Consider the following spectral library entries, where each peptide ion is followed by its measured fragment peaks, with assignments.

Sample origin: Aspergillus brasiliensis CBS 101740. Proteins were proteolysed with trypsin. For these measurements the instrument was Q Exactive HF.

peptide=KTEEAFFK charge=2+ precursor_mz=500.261
	m/z:70.07 | i:2
	m/z:72.08 | i:12
	m/z:84.08 | i:100 | id:immonium K-NH3
	m/z:84.88 | i:2
	m/z:85.07 | i:3
	m/z:86.10 | i:3
	m/z:98.06 | i:3
	m/z:101.11 | i:5 | id:a1
	m/z:107.75 | i:2
	m/z:110.07 | i:5
	m/z:120.08 | i:29 | id:immonium F
	m/z:121.64 | i:2
	m/z:129.10 | i:72 | id:y1-H2O
	m/z:130.09 | i:17 | id:y1-NH3
	m/z:143.12 | i:17
	m/z:147.11 | i:26 | id:y1
	m/z:151.09 | i:2
	m/z:171.11 | i:5
	m/z:171.15 | i:2
	m/z:175.12 | i:3
	m/z:185.13 | i:3
	m/z:185.16 | i:3
	m/z:190.05 | i:3
	m/z:203.10 | i:2
	m/z:213.12 | i:3 | id:b2-NH3
	m/z:215.39 | i:2
	m/z:230.15 | i:3 | id:b2
	m/z:231.10 | i:5
	m/z:231.15 | i:2
	m/z:276.17 | i:2 | id:y2-H2O
	m/z:294.18 | i:18 | id:y2
	m/z:302.58 | i:3
	m/z:312.12 | i:2 | id:internal EEA-H2O
	m/z:330.13 | i:4 | id:internal EEA
	m/z:348.16 | i:2 | id:internal EAF
	m/z:360.14 | i:3 | id:internal TEE
	m/z:413.17 | i:4
	m/z:431.18 | i:7
	m/z:440.25 | i:2
	m/z:441.25 | i:7 | id:y3
	m/z:477.20 | i:2 | id:internal EEAF
	m/z:491.25 | i:2 | id:parent-H2O²⁺
	m/z:491.75 | i:6 | id:parent-NH3²⁺
	m/z:512.29 | i:6 | id:y4
	m/z:525.77 | i:2
	m/z:542.24 | i:3 | id:b5-NH3
	m/z:559.27 | i:3 | id:b5
	m/z:560.24 | i:3
	m/z:578.24 | i:4
	m/z:582.32 | i:2
	m/z:614.31 | i:2
	m/z:623.31 | i:2
	m/z:629.33 | i:2
	m/z:631.35 | i:2
	m/z:641.32 | i:6 | id:y5
	m/z:706.33 | i:4 | id:b6
	m/z:742.41 | i:2
	m/z:743.40 | i:2
	m/z:752.36 | i:2 | id:y6-H2O
	m/z:770.37 | i:11 | id:y6
	m/z:853.40 | i:4 | id:b7
	m/z:871.42 | i:20 | id:y7
	m/z:879.49 | i:2
	m/z:881.41 | i:2
ID confidence: secure